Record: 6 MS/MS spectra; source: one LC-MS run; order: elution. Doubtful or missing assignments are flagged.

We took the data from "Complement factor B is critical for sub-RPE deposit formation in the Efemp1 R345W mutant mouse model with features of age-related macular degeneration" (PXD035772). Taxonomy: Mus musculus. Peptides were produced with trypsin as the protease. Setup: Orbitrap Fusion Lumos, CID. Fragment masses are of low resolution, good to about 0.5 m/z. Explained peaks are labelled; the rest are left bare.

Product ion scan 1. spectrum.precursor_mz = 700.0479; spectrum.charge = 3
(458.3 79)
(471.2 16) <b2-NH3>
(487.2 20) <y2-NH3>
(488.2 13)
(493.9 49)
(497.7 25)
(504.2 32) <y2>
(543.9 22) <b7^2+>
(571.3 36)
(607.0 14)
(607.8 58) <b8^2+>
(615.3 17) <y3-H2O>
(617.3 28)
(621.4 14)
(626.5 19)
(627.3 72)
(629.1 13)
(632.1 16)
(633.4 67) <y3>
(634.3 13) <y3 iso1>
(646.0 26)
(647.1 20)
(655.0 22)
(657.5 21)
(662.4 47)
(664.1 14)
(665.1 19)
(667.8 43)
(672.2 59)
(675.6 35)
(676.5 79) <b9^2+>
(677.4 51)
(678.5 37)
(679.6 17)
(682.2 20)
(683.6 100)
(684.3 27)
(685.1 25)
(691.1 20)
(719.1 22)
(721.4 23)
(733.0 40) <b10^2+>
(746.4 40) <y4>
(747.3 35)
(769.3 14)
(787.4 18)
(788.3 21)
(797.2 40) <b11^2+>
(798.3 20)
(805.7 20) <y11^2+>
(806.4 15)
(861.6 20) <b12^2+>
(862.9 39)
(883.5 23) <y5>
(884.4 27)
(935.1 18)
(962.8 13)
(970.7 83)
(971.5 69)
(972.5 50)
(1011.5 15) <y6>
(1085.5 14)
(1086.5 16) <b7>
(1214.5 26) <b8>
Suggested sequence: (+229.16)-Q(+0.98)EYHQAVQHLEQK(+229.16) isolated at M+1
Conf.: 0.70
Other contenders: (+229.16)-QEYHQ(+0.98)AVQHLEQK(+229.16) isolated at M+1 (0.10); (+229.16)-QEYHQAVQ(+0.98)HLEQK(+229.16) isolated at M+1 (0.05)
Protein match: Nucleobindin-2 (Nucb2, P81117)
Observed mass: 2097.122 Da (M+1 peak)

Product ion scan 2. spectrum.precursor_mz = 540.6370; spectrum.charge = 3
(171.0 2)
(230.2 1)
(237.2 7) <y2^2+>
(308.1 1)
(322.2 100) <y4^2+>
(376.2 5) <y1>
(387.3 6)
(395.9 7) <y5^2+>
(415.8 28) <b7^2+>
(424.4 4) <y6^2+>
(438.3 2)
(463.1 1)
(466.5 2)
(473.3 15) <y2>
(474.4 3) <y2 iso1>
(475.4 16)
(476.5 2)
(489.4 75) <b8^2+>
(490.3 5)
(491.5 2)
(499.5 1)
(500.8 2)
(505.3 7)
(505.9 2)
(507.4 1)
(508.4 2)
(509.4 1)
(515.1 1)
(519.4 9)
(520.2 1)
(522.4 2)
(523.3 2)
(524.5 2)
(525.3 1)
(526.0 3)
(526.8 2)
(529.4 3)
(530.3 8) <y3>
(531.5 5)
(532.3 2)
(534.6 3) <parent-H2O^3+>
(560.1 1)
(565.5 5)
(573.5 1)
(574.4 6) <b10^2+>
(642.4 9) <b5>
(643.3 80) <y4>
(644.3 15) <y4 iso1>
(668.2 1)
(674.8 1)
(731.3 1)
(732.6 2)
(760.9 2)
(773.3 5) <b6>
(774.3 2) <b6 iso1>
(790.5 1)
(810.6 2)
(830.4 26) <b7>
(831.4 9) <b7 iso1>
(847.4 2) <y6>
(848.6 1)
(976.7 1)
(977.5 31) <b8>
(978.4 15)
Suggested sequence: (+229.16)-GQAGVMGFP(+15.99)GPK(+229.16)
Conf.: 0.75
Observed mass: 1618.889 Da

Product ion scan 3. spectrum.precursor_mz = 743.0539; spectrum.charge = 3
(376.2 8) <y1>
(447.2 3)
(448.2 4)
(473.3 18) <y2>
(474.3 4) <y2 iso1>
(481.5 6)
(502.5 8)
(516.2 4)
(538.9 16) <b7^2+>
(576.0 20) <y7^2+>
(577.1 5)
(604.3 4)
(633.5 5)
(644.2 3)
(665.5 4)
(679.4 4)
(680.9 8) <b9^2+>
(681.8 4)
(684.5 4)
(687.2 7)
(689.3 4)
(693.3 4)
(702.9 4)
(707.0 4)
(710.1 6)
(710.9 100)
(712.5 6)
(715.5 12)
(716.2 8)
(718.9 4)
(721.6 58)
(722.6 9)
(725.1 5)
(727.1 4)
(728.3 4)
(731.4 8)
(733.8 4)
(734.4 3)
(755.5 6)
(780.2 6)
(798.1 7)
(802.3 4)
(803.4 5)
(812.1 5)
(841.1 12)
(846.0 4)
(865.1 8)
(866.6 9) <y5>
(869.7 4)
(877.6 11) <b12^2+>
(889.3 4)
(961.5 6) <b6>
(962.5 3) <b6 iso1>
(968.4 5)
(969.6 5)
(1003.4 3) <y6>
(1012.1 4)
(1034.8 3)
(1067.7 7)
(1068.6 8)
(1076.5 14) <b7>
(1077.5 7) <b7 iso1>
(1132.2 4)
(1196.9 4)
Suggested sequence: (+229.16)-RVFITDDFHDM(+15.99)MPK(+229.16) isolated at M+1
Conf.: 0.90
Other contenders: (+229.16)-RVFITDDFHDMM(+15.99)PK(+229.16) isolated at M+1 (0.05)
Too few site-determining ions to place the modification firmly.
Protein match: Endoplasmin (Hsp90b1, P08113)
Observed mass: 2226.140 Da (M+1 peak)

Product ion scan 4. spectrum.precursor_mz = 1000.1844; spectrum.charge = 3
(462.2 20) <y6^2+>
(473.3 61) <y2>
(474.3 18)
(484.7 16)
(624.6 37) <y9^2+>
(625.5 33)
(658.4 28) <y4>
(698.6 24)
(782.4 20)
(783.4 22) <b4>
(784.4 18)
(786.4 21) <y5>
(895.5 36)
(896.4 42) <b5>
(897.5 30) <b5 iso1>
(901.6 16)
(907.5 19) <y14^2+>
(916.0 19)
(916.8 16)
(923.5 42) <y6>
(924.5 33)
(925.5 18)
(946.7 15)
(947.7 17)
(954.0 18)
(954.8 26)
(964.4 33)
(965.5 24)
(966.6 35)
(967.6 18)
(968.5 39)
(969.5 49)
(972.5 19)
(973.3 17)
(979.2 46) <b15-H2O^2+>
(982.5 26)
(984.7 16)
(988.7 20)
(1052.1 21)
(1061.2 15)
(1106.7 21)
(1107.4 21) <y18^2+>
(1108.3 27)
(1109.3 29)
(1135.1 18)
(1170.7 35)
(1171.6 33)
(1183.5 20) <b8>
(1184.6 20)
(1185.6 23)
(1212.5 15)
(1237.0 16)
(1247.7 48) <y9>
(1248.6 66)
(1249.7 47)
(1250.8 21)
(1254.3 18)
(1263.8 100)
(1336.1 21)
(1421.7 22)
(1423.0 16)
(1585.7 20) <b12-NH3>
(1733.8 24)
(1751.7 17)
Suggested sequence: (+229.16)-VYQYLATDC(+57.02)ASTFPQVHQGQPK(+229.16) isolated at M+2
Conf.: 0.75
Other contenders: (+229.16)-VYQ(+0.98)YLATDC(+57.02)ASTFPQVHQGQPK(+229.16) isolated at M+1 (0.10)
The extra dalton could be deamidation or an isotope peak.
Protein match: Laminin subunit beta-3 (Lamb3, Q61087)
Observed mass: 2997.531 Da (M+2 peak)

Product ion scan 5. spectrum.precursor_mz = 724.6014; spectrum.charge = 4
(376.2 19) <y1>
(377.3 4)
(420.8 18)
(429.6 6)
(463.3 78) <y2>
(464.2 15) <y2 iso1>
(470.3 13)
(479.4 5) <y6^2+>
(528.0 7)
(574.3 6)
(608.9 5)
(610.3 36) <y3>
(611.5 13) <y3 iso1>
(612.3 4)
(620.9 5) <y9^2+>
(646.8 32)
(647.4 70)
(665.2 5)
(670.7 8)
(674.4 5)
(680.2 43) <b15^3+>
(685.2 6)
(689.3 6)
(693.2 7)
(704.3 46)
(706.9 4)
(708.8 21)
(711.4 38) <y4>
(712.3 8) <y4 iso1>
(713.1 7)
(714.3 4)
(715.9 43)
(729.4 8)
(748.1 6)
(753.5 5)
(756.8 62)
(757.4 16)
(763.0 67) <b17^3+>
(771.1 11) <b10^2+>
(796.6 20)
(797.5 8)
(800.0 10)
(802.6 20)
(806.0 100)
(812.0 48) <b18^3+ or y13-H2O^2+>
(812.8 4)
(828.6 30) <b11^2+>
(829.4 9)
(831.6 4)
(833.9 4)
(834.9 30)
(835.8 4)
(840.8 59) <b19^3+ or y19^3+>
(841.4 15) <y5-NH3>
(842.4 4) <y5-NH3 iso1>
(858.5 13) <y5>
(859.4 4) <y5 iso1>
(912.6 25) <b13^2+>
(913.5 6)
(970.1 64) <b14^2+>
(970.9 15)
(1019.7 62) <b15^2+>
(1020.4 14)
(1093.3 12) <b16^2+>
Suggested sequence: (+229.16)-FW(+31.99)AHEHWGLDDPADVM(+15.99)TFSK(+229.16)
Conf.: 0.45
Other contenders: (+229.16)-FWAHEHW(+31.99)GLDDPADVM(+15.99)TFSK(+229.16) (0.35)
Too few site-determining ions to place the modification firmly.
Observed mass: 2894.376 Da

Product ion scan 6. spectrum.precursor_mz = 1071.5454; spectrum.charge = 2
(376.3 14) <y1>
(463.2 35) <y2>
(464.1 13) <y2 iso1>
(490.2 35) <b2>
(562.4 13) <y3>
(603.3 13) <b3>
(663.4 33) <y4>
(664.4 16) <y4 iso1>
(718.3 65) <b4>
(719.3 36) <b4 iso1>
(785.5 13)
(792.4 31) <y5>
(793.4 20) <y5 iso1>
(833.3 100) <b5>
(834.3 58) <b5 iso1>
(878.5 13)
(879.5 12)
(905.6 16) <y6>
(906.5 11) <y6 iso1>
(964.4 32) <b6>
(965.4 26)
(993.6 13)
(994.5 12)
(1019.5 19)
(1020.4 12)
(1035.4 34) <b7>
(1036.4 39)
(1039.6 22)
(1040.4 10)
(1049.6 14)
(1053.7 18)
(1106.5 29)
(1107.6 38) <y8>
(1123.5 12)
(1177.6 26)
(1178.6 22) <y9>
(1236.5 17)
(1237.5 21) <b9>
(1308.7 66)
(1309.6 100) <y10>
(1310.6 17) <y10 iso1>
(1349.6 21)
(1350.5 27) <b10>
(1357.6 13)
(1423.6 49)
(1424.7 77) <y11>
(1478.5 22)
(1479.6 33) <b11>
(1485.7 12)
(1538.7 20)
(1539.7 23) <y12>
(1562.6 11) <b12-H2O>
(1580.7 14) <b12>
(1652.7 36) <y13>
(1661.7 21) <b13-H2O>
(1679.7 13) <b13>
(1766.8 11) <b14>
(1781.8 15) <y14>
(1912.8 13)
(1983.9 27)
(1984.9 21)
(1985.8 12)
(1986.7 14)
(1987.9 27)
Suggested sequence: (+229.16)-MEIDDMASN(+0.98)IETVSK(+229.16)
Conf.: 0.90
Mass error: +5.8 ppm
Protein match: Myosin, heavy polypeptide 13, skeletal muscle (Myh13, B1AR69)
Observed mass: 2141.076 Da